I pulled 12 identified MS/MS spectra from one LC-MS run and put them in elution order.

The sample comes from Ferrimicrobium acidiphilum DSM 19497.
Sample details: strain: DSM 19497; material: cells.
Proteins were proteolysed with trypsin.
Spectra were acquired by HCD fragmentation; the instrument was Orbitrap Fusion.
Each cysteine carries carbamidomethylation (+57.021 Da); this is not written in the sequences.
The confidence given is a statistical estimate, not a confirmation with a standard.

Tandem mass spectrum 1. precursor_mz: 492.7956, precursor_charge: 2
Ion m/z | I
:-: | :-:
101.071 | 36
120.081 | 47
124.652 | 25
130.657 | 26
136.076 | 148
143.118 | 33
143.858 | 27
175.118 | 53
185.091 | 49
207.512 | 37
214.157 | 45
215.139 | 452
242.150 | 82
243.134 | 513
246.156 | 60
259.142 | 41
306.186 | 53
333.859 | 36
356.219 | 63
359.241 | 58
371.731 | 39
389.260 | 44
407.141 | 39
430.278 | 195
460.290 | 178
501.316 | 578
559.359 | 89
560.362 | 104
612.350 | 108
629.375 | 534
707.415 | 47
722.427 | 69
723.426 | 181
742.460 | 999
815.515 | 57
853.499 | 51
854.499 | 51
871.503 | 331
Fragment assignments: 175.118 [y1], 246.156 [y2], 359.241 [y3], 430.278 [y4], 501.316 [y5], 629.375 [y6], 742.460 [y7], 371.731 [y7^2], 871.503 [y8], 243.134 [b2], 356.219 [b3], 612.350 [y6-17], 853.499 [y8-18], 215.139 [a2], 214.157 [internal-LQ-28], 242.150 [internal-LQ], 101.071 [Imm-Q], 854.499 [y8-18 isotope]
Ranked matches:
1. IELQAAIAR	99%
Mods: none | Formula: C43H77N13O13 | Error: +0.3 ppm | Share of listed intensity explained: 76% | Stretches of unproven order: none

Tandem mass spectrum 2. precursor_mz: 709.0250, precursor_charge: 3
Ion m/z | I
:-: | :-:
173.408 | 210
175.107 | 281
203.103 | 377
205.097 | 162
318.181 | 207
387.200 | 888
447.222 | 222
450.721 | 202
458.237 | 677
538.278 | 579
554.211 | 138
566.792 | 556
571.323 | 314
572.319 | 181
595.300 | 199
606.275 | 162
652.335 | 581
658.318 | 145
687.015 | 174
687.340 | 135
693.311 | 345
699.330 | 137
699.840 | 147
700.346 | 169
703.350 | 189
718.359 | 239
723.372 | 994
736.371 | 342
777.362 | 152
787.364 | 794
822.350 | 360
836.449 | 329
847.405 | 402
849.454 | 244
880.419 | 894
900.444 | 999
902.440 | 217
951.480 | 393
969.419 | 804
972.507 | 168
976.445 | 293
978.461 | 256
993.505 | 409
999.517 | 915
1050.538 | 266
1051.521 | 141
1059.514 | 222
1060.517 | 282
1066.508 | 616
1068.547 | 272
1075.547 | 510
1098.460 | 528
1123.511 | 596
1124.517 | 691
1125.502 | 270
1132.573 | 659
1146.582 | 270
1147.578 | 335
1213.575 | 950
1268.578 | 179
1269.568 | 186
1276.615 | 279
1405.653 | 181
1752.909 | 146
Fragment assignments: 736.371 [y6], 849.454 [y7], 1075.547 [y9], 538.278 [y9^2], 1132.573 [y10], 566.792 [y10^2], 880.419 [b9], 993.505 [b10], 1147.578 [b12], 1276.615 [b13], 571.323 [y5-18], 718.359 [y6-18], 700.346 [y13-18^2], 703.350 [parent-17^3]
Ranked matches:
1. HITVAEGDGIGPEIM(ox)EATLR	90%
Mods: oxidation on M15 | Formula: C90H149N25O32S | Error: +0.5 ppm | Share of listed intensity explained: 24% | Stretches of unproven order: H1-G9, M15-R20
Likely also present: VRESGEELVFEEM(ox)LAPDR (3+, m/z 708.01): 387.200 [y3], 458.237 [y4], 658.318 [b6], 787.364 [b7], 847.405 [y7], 900.444 [b8], 976.445 [y8], 999.517 [b9], 1123.511 [y9], 1146.582 [b10]

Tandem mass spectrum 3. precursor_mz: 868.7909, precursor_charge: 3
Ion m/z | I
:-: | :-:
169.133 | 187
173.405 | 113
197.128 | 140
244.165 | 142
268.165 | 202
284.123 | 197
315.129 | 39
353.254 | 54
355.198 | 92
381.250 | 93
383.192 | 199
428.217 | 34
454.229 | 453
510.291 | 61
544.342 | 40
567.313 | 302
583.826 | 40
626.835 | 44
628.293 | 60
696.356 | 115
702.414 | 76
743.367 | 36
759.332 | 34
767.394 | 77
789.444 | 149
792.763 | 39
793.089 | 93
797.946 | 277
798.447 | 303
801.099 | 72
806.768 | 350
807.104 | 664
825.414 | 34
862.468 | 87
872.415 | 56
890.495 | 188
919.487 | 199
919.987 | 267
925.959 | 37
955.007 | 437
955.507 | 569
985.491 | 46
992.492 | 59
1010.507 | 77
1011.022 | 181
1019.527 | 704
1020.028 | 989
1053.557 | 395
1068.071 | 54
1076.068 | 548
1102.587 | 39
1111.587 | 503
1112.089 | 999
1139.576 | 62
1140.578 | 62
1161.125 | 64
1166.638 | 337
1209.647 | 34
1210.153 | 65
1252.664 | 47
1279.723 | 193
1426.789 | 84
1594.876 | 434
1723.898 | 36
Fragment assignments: 244.165 [y2], 544.342 [y5], 702.414 [y7], 789.444 [y8], 890.495 [y9], 1053.557 [y10], 1166.638 [y11], 583.826 [y11^2], 1279.723 [y12], 1426.789 [y13], 1594.876 [y15], 797.946 [y15^2], 862.468 [y16^2], 919.487 [y17^2], 955.007 [y18^2], 1019.527 [y19^2], 1076.068 [y20^2], 1111.587 [y21^2], 1161.125 [y22^2], 1209.647 [y23^2], 806.768 [y23^3], 284.123 [b3], 383.192 [b4], 454.229 [b5], 567.313 [b6], 696.356 [b7], 767.394 [b8], 1011.022 [y19-17^2], 1102.587 [y21-18^2], 355.198 [a4], 169.133 [internal-PV-28], 197.128 [internal-PV], 268.165 [internal-PVA], 315.129 [internal-EAN], 381.250 [internal-PVAI], 510.291 [internal-PVAIE], 798.447 [y15^2 isotope], 807.104 [y23^3 isotope], 919.987 [y17^2 isotope], 955.507 [y18^2 isotope], 1020.028 [y19^2 isotope], 1112.089 [y21^2 isotope], 1210.153 [y23^2 isotope]
Ranked matches:
1. ADPVAIEANEPAFIIYTSGTTAKPK	99%
Mods: none | Formula: C118H186N28O38 | Error: +1.0 ppm | Share of listed intensity explained: 91% | Stretches of unproven order: A1-D2, P11-A12, G19-T20, T21-K23, P24-K25

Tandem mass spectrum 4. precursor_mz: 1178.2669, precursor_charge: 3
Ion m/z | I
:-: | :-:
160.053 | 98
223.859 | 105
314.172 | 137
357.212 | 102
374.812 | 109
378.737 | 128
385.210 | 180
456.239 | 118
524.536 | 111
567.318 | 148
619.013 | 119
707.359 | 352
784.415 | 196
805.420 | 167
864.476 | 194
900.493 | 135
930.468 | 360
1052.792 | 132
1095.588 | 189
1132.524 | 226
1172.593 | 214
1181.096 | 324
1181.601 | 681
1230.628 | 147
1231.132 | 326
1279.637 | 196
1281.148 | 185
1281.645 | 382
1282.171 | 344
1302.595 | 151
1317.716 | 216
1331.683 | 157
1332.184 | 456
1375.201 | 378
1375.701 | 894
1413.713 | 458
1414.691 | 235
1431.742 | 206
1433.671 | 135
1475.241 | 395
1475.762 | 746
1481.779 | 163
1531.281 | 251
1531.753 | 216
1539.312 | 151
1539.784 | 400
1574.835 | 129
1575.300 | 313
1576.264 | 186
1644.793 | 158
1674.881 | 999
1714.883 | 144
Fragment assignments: 864.476 [y15^2], 1181.096 [y22^2], 1230.628 [y23^2], 1281.148 [y24^2], 1331.683 [y25^2], 1375.201 [y26^2], 1431.742 [y27^2], 1475.241 [y28^2], 314.172 [b3], 385.210 [b4], 456.239 [b5], 784.415 [b8], 1172.593 [b12], 357.212 [a4], 1181.601 [y22^2 isotope], 1231.132 [y23^2 isotope], 1281.645 [y24^2 isotope], 1332.184 [y25^2 isotope], 1375.701 [y26^2 isotope]
Ranked matches:
1. AELAAQSLSTTVGDEGGFAPNLHSHQEALELLVK	90%
Mods: none | Formula: C154H246N42O53 | Error: -1.6 ppm | Share of listed intensity explained: 42% | Stretches of unproven order: A1-L3, G13-A19, P20-K34

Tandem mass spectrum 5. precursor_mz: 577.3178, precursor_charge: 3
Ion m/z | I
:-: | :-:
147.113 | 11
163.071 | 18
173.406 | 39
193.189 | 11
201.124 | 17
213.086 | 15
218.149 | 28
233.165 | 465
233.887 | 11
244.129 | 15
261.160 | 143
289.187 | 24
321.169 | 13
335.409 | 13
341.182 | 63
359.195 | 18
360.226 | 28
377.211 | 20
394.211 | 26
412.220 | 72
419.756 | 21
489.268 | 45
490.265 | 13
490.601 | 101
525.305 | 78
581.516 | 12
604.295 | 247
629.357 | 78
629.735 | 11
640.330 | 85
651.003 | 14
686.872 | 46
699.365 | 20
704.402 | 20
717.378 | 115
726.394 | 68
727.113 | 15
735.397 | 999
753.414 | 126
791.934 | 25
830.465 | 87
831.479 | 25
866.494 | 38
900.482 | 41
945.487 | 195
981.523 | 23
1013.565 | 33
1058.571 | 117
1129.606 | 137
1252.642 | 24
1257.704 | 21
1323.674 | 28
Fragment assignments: 147.113 [y1], 218.149 [y2], 289.187 [y3], 360.226 [y4], 489.268 [y5], 604.295 [y6], 717.378 [y7], 359.195 [y7^2], 830.465 [y8], 945.487 [y9], 1058.571 [y10], 1129.606 [y11], 1257.704 [y12], 629.357 [y12^2], 686.872 [y13^2], 735.397 [y14^2], 490.601 [y14^3], 791.934 [y15^2], 261.160 [b2], 900.482 [b8], 1013.565 [b9], 201.124 [y2-17], 699.365 [y7-18], 726.394 [y14-18^2], 233.165 [a2], 213.086 [internal-PD], 244.129 [internal-DK], 341.182 [internal-PDK], 412.220 [internal-PDKA], 525.305 [internal-PDKAI], 640.330 [internal-PDKAID]
Ranked matches:
1. FLPDKAIDLIDEAAAK	99%
Mods: none | Formula: C79H128N18O25 | Error: +1.0 ppm | Share of listed intensity explained: 87% | Stretches of unproven order: none

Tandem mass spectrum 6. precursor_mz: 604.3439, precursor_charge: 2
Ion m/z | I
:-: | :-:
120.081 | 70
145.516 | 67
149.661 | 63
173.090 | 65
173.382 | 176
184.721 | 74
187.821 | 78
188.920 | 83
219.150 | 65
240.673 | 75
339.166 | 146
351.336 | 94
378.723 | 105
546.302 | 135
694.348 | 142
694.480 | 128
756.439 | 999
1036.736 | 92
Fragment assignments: 546.302 [y5], 756.439 [y7], 378.723 [y7^2], 339.166 [b3]
Ranked matches:
1. (pyro)-QNLIPIVQSGR	90%
Mods: cyclisation to pyroglutamate on the N-terminus | Formula: C53H90N16O16 | Error: +1.0 ppm | Share of listed intensity explained: 52% | Stretches of unproven order: Q1-L3, P5-I6, V7-R11

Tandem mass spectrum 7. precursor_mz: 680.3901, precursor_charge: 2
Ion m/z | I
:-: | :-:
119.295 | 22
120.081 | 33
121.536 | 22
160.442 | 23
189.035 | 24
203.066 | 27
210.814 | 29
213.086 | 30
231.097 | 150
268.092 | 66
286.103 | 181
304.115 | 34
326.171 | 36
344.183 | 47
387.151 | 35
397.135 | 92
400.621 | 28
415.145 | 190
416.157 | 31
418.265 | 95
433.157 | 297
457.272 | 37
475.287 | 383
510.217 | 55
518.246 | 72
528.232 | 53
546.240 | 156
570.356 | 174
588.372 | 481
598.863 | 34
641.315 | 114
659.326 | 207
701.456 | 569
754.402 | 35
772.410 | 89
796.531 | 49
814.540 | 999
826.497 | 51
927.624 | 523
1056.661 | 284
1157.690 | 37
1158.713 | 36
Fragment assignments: 418.265 [y4], 475.287 [y5], 588.372 [y6], 701.456 [y7], 814.540 [y8], 927.624 [y9], 1056.661 [y10], 203.066 [b2], 304.115 [b3], 433.157 [b4], 546.240 [b5], 659.326 [b6], 772.410 [b7], 457.272 [y5-18], 570.356 [y6-18], 796.531 [y8-18], 286.103 [b3-18], 415.145 [b4-18], 528.232 [b5-18], 641.315 [b6-18], 754.402 [b7-18], 518.246 [a5], 213.086 [internal-TE-18], 231.097 [internal-TE], 326.171 [internal-TEI-18], 344.183 [internal-TEI]
Ranked matches:
1. DSTEILILGGTLK	99%
Mods: none | Formula: C60H106N14O21 | Error: -0.0 ppm | Share of listed intensity explained: 90% | Stretches of unproven order: D1-S2, G10-K13

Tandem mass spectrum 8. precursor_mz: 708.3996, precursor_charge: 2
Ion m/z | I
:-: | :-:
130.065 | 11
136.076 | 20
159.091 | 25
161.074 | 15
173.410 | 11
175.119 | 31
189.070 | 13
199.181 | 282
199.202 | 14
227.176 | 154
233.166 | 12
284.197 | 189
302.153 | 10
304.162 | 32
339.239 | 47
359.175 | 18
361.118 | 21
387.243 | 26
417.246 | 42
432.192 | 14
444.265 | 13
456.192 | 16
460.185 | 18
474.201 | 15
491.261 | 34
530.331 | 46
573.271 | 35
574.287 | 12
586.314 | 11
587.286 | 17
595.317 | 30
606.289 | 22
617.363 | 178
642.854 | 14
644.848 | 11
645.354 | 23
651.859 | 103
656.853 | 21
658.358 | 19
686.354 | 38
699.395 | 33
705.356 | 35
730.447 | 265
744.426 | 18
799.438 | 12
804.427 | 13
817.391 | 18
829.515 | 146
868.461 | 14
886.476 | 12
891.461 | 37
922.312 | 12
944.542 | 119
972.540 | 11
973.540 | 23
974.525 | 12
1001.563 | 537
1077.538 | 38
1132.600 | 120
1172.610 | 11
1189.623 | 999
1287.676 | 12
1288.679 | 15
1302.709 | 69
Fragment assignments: 175.119 [y1], 304.162 [y2], 417.246 [y3], 530.331 [y4], 617.363 [y5], 730.447 [y6], 829.515 [y7], 944.542 [y8], 1001.563 [y9], 1132.600 [y10], 1189.623 [y11], 595.317 [y11^2], 1302.709 [y12], 651.859 [y12^2], 227.176 [b2], 284.197 [b3], 587.286 [b6], 686.354 [b7], 799.438 [b8], 886.476 [b9], 1172.610 [y11-17], 586.314 [y11-18^2], 642.854 [y12-18^2], 868.461 [b9-18], 199.181 [a2], 658.358 [a7], 699.395 [parent-18^2], 161.074 [internal-GM-28], 189.070 [internal-GM], 302.153 [internal-LGM], 359.175 [internal-LGMG], 361.118 [internal-GMGD]
Ranked matches:
1. ILGMGDVLSLIER	99%
Mods: none | Formula: C62H110N16O19S | Error: -0.5 ppm | Share of listed intensity explained: 85% | Stretches of unproven order: none

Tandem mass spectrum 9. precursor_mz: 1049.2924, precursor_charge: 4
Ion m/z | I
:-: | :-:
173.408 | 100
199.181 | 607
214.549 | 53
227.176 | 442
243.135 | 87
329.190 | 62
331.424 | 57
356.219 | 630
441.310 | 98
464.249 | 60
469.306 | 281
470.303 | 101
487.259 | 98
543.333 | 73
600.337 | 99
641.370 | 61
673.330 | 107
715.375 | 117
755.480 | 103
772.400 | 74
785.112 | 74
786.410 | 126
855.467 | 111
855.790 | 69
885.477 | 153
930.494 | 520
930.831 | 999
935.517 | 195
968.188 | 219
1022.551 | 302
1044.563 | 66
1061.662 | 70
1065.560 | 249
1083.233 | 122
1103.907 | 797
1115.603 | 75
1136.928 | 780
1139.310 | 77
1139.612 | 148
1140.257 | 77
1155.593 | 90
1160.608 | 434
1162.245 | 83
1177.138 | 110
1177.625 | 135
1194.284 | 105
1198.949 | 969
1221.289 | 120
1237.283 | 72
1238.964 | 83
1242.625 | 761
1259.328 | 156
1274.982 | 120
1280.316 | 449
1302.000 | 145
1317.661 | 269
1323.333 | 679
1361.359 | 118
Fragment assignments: 329.190 [y3], 543.333 [y5], 755.480 [y7], 935.517 [y16^2], 930.494 [y24^3], 968.188 [y25^3], 1022.551 [y26^3], 1065.560 [y27^3], 1103.907 [y28^3], 1136.928 [y29^3], 1160.608 [y30^3], 1198.949 [y31^3], 1242.625 [y32^3], 1280.316 [y33^3], 1323.333 [y34^3], 227.176 [b2], 356.219 [b3], 469.306 [b4], 600.337 [b5], 715.375 [b6], 786.410 [b7], 885.477 [b8], 199.181 [a2], 441.310 [a4], 243.135 [internal-IE], 487.259 [internal-IELM], 930.831 [y24^3 isotope]
Ranked matches:
1. IIELMDAVDEYIPEPDRPLDRPFLM(ox)PIEDVLTIPGR	90%
Mods: oxidation on M25 | Formula: C189H301N45O58S2 | Error: -0.6 ppm | Share of listed intensity explained: 77% | Stretches of unproven order: P13-D20, R21-D29, V30-L31, T32-I33, P34-R36

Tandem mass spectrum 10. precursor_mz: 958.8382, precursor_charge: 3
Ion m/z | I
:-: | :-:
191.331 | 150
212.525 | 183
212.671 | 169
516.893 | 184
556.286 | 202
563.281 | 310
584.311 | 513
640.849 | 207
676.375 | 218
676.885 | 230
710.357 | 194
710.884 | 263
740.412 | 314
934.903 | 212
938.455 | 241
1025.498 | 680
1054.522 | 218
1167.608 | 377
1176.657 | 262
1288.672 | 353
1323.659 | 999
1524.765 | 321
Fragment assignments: 563.281 [y4], 710.357 [y5], 938.455 [y7], 1025.498 [y8], 1323.659 [y11], 556.286 [b5], 740.412 [b7], 1054.522 [b10], 1167.608 [b11], 584.311 [b11^2], 640.849 [b12^2], 676.375 [b13^2], 710.884 [b14-18^2]
Ranked matches:
1. RANDVAIADQLLASIGQISDIFWETK	90%
Mods: none | Formula: C128H204N34O41 | Error: +0.2 ppm | Share of listed intensity explained: 70% | Stretches of unproven order: R1-V5, A6-I7, A8-Q10, S14-I15, G16-I18, D20-I21, W23-K26

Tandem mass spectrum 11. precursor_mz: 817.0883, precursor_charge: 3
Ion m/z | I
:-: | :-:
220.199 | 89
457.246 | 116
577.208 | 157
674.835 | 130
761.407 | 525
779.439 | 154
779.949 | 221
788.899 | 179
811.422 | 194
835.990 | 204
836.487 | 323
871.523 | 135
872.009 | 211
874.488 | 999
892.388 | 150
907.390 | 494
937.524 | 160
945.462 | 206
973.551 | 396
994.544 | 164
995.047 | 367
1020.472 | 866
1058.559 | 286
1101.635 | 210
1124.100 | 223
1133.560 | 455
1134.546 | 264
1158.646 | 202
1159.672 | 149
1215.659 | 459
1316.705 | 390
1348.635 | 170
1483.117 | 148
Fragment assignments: 761.407 [y7], 874.488 [y8], 973.551 [y9], 1101.635 [y10], 1158.646 [y11], 1215.659 [y12], 1316.705 [y13], 907.390 [b8], 1020.472 [b9], 1133.560 [b10], 1348.635 [b13], 674.835 [b13^2], 811.422 [parent-17^3]
Ranked matches:
1. KAMMQDMAILTGGQVISEEVGLK	90%
Mods: none | Formula: C104H181N27O34S3 | Error: +0.2 ppm | Share of listed intensity explained: 58% | Stretches of unproven order: K1-A8, S17-K23

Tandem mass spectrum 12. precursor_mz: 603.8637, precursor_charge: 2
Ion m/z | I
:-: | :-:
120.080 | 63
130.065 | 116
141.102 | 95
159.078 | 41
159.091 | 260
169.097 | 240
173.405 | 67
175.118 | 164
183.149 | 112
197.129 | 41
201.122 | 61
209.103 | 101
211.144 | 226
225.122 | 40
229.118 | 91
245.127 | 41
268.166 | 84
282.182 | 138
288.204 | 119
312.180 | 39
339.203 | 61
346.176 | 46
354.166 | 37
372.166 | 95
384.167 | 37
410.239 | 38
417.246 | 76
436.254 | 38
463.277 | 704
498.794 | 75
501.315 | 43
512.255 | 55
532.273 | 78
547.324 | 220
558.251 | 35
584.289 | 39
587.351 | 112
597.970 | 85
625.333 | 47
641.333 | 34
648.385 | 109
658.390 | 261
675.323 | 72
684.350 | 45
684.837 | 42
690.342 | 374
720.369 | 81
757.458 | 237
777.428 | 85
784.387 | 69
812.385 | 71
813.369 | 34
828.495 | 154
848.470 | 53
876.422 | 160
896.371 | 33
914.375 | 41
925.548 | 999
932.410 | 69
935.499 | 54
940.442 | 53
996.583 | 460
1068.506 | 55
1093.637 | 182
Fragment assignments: 175.118 [y1], 587.351 [y5], 658.390 [y6], 757.458 [y7], 828.495 [y8], 925.548 [y9], 463.277 [y9^2], 996.583 [y10], 498.794 [y10^2], 1093.637 [y11], 547.324 [y11^2], 211.144 [b2], 282.182 [b3], 183.149 [a2], 141.102 [internal-PA-28], 169.097 [internal-PA], 201.122 [internal-LD-28], 229.118 [internal-LD], 268.166 [internal-PAV], 339.203 [internal-APAV], 410.239 [internal-PAVAA], 436.254 [internal-PAPAV]
Ranked matches:
1. IPAPAVAALLDR	99%
Mods: none | Formula: C55H95N15O15 | Error: -0.3 ppm | Share of listed intensity explained: 60% | Stretches of unproven order: A8-D11